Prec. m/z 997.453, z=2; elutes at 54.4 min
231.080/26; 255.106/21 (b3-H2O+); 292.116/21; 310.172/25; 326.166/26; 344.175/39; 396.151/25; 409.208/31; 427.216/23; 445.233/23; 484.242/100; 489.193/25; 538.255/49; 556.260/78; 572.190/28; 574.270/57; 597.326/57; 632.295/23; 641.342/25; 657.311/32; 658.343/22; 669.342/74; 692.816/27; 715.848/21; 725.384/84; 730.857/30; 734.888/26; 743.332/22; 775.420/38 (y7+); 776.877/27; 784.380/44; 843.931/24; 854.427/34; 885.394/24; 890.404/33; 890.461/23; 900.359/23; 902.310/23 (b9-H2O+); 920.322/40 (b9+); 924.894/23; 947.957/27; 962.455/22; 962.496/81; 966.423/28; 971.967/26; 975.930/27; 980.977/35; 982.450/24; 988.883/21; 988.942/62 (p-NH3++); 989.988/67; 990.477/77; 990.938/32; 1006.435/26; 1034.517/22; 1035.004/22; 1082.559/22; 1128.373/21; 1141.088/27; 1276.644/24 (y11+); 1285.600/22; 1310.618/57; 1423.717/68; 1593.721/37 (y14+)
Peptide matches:
1. [Carbamidomethyl]-GTGQSDDSDIWDDTALIK: less likely

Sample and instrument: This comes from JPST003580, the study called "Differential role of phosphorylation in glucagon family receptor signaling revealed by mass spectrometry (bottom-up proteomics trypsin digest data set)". Species of origin: Homo sapiens. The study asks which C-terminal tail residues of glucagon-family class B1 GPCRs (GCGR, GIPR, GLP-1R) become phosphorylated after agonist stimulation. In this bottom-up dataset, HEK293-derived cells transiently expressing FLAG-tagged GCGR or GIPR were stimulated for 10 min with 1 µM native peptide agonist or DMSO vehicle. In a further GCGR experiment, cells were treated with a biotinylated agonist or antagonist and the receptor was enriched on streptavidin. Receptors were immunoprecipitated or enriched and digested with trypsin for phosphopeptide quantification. Sample details: strain: FreeStyle 293-F; material: cells; treatment: glucagon (1-29); dose: 1 µM; time: 10 min. Enzyme used for proteolysis: trypsin.